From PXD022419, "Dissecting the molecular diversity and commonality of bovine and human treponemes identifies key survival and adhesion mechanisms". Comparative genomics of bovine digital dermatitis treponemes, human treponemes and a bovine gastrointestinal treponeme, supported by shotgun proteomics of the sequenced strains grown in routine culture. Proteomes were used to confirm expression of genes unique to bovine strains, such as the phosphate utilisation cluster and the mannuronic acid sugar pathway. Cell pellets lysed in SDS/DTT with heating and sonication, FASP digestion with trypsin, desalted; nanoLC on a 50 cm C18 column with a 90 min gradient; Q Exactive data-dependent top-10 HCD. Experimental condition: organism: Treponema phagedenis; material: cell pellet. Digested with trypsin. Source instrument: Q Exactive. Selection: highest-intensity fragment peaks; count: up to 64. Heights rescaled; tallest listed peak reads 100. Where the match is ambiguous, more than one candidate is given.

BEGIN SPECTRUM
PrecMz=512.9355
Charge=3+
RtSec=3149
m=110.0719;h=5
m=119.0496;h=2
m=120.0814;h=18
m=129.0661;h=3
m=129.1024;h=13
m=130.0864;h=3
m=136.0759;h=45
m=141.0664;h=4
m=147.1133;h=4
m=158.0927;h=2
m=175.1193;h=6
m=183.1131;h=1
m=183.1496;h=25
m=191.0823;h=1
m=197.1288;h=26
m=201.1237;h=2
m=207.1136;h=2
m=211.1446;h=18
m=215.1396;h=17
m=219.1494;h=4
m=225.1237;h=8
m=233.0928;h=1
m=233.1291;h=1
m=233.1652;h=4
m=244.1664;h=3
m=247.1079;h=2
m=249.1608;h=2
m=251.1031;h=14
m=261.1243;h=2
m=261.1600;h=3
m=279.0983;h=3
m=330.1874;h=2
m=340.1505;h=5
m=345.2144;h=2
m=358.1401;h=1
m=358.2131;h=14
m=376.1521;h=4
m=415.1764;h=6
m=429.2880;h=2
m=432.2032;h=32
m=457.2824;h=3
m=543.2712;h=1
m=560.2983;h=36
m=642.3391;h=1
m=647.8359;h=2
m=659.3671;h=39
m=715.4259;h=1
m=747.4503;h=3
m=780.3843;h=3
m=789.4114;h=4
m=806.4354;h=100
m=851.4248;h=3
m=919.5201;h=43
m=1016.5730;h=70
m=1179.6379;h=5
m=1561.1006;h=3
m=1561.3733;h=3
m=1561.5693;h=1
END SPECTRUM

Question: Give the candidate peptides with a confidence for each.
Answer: ELDYPLFVKPC[+57.0215]R (almost certain)

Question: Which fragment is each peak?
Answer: 806.4354: y6, 1016.5730: y8, 136.0759: imm. Y, 919.5201: y7, 659.3671: y5, 560.2983: y4, 432.2032: y3, 183.1496: PL-CO internal, 211.1446: PL internal, 120.0814: imm. F, 215.1396: a2, 251.1031: DY-CO internal, 358.2131: PLF internal, 225.1237: b2-H2O, 175.1193: y1, 415.1764: y3-NH3, 1179.6379: y9, 340.1505: b3-H2O, 233.1652: LF-CO internal, 789.4114: y6-NH3, 376.1521: DYP internal, 279.0983: DY internal, 261.1600: LF internal, 457.2824: PLFV internal, 330.1874: y5++, 647.8359: y10++, 261.1243: YP internal, 158.0927: y1-NH3, 642.3391: y5-NH3, 543.2712: y4-NH3, 233.1291: YP-CO internal

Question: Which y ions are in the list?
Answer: y1, y3, y4, y5, y6, y7, y8, y9 and y10.

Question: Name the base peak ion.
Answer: m/z 806.4354 is labelled y6, which refers to the last 6 residues (FVKPCR), charge 1+.

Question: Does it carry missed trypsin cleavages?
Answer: No.

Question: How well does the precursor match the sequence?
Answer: The calculated m/z comes out at 512.9342, for an error of +2.6 ppm.